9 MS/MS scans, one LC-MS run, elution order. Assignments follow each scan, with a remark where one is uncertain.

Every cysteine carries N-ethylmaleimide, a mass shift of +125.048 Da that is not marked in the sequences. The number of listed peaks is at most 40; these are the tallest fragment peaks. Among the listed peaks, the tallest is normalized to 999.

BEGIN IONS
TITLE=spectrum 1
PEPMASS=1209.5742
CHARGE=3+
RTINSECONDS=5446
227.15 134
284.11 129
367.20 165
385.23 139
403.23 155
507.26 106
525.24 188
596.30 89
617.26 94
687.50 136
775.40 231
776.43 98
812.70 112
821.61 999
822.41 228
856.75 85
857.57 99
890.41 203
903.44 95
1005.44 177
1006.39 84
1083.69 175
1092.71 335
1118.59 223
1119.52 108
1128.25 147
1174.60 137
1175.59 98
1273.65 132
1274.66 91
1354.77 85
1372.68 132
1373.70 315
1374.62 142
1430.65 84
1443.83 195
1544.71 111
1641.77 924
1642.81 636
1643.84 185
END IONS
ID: LASPSGSTSSGLEVVAPEGTSAPGGGPGTLDDSATICR
Estimated probability: 90%
Mods: only the fixed ones
Molecular formula: C150H244N42O60S
Error: -1.3 ppm
Matched intensity: 80%
Backbone bonds with an ion: 14 of 37
Annotated peaks: 403.23 [y2], 617.26 [y4], 775.40 [y6], 890.41 [y7], 1005.44 [y8], 1118.59 [y9], 1373.70 [y12], 687.50 [y12²⁺], 1430.65 [y13], 1544.71 [y15], 1641.77 [y16], 821.61 [y16²⁺], 1092.71 [y22²⁺], 1128.25 [y23²⁺], 1174.60 [b13], 1273.65 [b14], 1372.68 [b15], 1443.83 [b16], 385.23 [y2-H2O], 1083.69 [y22-H2O²⁺], 1354.77 [b15-H2O], 776.43 [y6 iso1], 1006.39 [y8 iso1], 1119.52 [y9 iso1], 1175.59 [b13 iso1], 1274.66 [b14 iso1], 1374.62 [y12 iso1], 1642.81 [y16 iso1]

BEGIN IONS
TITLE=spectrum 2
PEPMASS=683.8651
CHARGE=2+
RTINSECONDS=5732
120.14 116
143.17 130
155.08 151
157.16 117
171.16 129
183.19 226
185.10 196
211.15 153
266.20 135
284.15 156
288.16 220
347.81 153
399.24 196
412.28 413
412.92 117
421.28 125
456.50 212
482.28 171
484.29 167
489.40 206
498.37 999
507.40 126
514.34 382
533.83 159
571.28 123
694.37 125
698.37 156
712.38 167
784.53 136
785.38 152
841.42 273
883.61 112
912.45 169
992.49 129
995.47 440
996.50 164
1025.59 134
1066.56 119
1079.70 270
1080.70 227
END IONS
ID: AAAGQVWTANLHK
Estimated probability: 65%
Other candidates: RVEVNGEHATVR [5%]
Annotated peaks (first sequence): 284.15 [y2], 143.17 [b2], 399.24 [b5], 498.37 [b6], 785.38 [b8], 266.20 [y2-H2O], 1066.56 [b11-NH3]

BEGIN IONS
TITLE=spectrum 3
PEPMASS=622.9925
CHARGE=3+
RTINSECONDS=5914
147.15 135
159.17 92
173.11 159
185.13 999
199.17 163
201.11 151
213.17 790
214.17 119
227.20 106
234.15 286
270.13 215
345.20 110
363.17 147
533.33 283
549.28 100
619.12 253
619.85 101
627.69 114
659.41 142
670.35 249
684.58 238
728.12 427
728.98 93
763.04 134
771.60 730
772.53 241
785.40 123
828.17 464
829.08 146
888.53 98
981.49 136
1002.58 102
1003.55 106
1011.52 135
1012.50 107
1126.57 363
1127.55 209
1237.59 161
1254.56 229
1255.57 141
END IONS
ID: VLISSLQDCLHGIESK
Estimated probability: 99%
Mods: only the fixed ones
Molecular formula: C81H135N21O27S
Error: -0.0 ppm
Matched intensity: 69%
Backbone bonds with an ion: 12 of 15
Annotated peaks: 147.15 [y1], 234.15 [y2], 363.17 [y3], 533.33 [y5], 670.35 [y6], 1011.52 [y8], 1126.57 [y9], 1254.56 [y10], 627.69 [y10²⁺], 684.58 [y11²⁺], 728.12 [y12²⁺], 771.60 [y13²⁺], 828.17 [y14²⁺], 213.17 [b2], 345.20 [y3-H2O], 1237.59 [y10-NH3], 185.13 [a2], 1012.50 [y8 iso1], 1127.55 [y9 iso1], 1255.57 [y10 iso1]

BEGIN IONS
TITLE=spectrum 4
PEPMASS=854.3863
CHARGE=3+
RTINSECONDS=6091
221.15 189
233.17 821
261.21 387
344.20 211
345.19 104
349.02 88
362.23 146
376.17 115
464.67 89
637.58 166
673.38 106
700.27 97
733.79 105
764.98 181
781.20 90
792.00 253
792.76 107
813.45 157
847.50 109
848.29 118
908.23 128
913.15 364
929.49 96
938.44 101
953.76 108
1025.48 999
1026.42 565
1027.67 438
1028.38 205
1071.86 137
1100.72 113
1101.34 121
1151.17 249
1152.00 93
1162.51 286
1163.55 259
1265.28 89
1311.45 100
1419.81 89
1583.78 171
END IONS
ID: FLTFCLEYEQHPDEYQAFR
Estimated probability: 99%
Mods: only the fixed ones
Molecular formula: C119H161N27O35S
Error: +0.1 ppm
Matched intensity: 63%
Backbone bonds with an ion: 8 of 18
Annotated peaks: 813.45 [y6], 464.67 [y7²⁺], 1025.48 [y8], 1162.51 [y9], 792.00 [y12²⁺], 913.15 [y14²⁺], 1100.72 [y16²⁺], 1151.17 [y17²⁺], 261.21 [b2], 362.23 [b3], 700.27 [b10²⁺], 376.17 [y3-NH3], 847.50 [y13-H2O²⁺], 344.20 [b3-H2O], 233.17 [a2], 1026.42 [y8 iso1], 1163.55 [y9 iso1]

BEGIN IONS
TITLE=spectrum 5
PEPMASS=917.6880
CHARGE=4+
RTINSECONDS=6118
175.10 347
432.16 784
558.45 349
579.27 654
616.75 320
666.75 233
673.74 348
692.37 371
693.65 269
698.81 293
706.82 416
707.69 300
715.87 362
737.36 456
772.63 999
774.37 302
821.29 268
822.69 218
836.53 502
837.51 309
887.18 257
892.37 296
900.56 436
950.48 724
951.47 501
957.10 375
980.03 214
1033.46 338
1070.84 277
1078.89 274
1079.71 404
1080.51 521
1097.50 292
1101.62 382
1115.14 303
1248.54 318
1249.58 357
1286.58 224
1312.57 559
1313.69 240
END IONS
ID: TPHNSSINHIETVLQQLDEAQSQM(+15.99)EELFQER
Estimated probability: 99%
Mods: oxidation on M24
Molecular formula: C154H243N45O57S
Error: +0.2 ppm
Matched intensity: 62%
Backbone bonds with an ion: 17 of 30
Annotated peaks: 175.10 [y1], 432.16 [y3], 579.27 [y4], 692.37 [y5], 821.29 [y6], 950.48 [y7], 1097.50 [y8], 1312.57 [y10], 737.36 [b7], 1101.62 [b10], 666.75 [b12²⁺], 715.87 [b13²⁺], 772.63 [b14²⁺], 836.53 [b15²⁺], 900.56 [b16²⁺], 957.10 [b17²⁺], 1078.89 [b19²⁺], 1286.58 [b23²⁺], 1080.51 [y8-NH3], 951.47 [y7 iso1], 1313.69 [y10 iso1]

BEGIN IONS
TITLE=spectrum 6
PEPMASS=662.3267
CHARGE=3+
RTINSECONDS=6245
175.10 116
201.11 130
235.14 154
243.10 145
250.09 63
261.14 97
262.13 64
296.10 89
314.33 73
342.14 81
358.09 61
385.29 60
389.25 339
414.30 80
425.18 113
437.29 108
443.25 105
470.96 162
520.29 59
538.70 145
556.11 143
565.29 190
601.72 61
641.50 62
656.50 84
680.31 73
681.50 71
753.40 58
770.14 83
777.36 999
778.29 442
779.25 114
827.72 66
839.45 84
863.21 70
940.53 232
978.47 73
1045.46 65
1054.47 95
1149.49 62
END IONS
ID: EALELLDFNYPDQYVR
Estimated probability: 99%
Mods: none
Molecular formula: C91H133N21O29
Error: +0.2 ppm
Matched intensity: 64%
Backbone bonds with an ion: 10 of 15
Annotated peaks: 175.10 [y1], 437.29 [y3], 565.29 [y4], 680.31 [y5], 777.36 [y6], 389.25 [y6²⁺], 940.53 [y7], 470.96 [y7²⁺], 1054.47 [y8], 201.11 [b2], 314.33 [b3], 443.25 [b4], 1045.46 [b9], 296.10 [b3-H2O], 425.18 [b4-H2O], 656.50 [prec-H2O³⁺], 778.29 [y6 iso1]

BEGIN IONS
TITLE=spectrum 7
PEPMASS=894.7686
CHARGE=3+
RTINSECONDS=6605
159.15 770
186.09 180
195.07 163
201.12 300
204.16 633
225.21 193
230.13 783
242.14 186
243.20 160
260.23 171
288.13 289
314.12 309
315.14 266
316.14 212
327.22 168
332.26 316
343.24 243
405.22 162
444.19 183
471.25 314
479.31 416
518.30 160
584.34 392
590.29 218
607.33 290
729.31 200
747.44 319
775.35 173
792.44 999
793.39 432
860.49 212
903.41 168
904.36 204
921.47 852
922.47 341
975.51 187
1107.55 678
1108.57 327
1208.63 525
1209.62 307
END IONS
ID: TQLGAIYIDASCLTWEGQQFQGK
Estimated probability: 99%
Mods: only the fixed ones
Molecular formula: C120H180N30O38S
Error: +1.6 ppm
Matched intensity: 78%
Backbone bonds with an ion: 16 of 22
Annotated peaks: 204.16 [y2], 332.26 [y3], 479.31 [y4], 607.33 [y5], 792.44 [y7], 921.47 [y8], 1107.55 [y9], 1208.63 [y10], 775.35 [y12²⁺], 230.13 [b2], 343.24 [b3], 471.25 [b5], 584.34 [b6], 747.44 [b7], 860.49 [b8], 975.51 [b9], 186.09 [y2-H2O], 314.12 [y3-H2O], 590.29 [y5-NH3], 904.36 [y8-NH3], 159.15 [imm. W], 793.39 [y7 iso1], 922.47 [y8 iso1], 1108.57 [y9 iso1], 1209.62 [y10 iso1]

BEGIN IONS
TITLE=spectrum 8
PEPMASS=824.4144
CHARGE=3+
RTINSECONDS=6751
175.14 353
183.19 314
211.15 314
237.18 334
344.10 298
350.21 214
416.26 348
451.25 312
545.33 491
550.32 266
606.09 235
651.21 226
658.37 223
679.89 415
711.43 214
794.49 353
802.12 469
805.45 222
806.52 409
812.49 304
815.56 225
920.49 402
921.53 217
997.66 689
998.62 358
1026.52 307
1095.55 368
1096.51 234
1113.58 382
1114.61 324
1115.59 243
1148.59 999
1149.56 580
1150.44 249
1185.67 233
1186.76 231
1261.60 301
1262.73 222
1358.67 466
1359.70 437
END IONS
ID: VHLTPYTVDSPICDFLELQR
Estimated probability: 99%
Mods: only the fixed ones
Molecular formula: C112H171N27O34S
Error: +0.5 ppm
Matched intensity: 65%
Backbone bonds with an ion: 15 of 19
Annotated peaks: 175.14 [y1], 416.26 [y3], 545.33 [y4], 658.37 [y5], 805.45 [y6], 920.49 [y7], 1148.59 [y8], 1261.60 [y9], 1358.67 [y10], 679.89 [y10²⁺], 237.18 [b2], 350.21 [b3], 451.25 [b4], 711.43 [b6], 812.49 [b7], 1026.52 [b9], 1113.58 [b10], 606.09 [b11²⁺], 1095.55 [b10-H2O], 921.53 [y7 iso1], 1096.51 [b10-H2O iso1], 1114.61 [b10 iso1], 1149.56 [y8 iso1], 1262.73 [y9 iso1], 1359.70 [y10 iso1]

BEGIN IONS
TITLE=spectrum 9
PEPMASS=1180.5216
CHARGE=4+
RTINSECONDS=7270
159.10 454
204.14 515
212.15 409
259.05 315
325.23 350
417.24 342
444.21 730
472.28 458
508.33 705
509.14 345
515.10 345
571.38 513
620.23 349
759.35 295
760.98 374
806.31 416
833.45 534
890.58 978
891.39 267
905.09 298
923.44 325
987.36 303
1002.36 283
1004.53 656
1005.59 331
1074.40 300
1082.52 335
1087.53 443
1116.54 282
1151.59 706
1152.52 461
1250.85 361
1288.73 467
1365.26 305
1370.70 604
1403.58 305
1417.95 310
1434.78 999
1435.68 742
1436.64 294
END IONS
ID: AWWSNMFSFDNYEGSAPNLYVWNDM(+15.99)NEPSVFNGPEVTM(+15.99)LK
Estimated probability: 80%
Other candidates: AWWSNM(+15.99)FSFDNYEGSAPNLYVWNDMNEPSVFNGPEVTM(+15.99)LK [10%]
Annotated peaks (first sequence): 204.14 [y3²⁺], 508.33 [y4], 833.45 [y7], 417.24 [y7²⁺], 890.58 [y8], 1004.53 [y9], 1151.59 [y10], 1434.78 [y13], 1365.26 [y23²⁺], 444.21 [b3], 923.44 [b7], 759.35 [b6-NH3], 159.10 [imm. W], 891.39 [y8 iso1], 1005.59 [y9 iso1], 1152.52 [y10 iso1], 1435.68 [y13 iso1]

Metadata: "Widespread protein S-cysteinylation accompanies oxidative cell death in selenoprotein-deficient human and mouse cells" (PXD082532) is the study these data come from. Species listed for the study: Homo sapiens and Mus musculus. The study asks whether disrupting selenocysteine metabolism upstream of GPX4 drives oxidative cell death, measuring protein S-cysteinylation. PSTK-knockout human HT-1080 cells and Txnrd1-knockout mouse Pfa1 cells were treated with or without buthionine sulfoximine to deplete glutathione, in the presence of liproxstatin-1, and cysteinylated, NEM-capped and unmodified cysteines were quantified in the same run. Sample details: extract: in-gel tryptic digest. Digestion enzyme: trypsin. Mass spectrometer: Orbitrap Fusion Lumos. Fragmentation method: HCD. The fragment scans are low resolution (about ±0.5 m/z).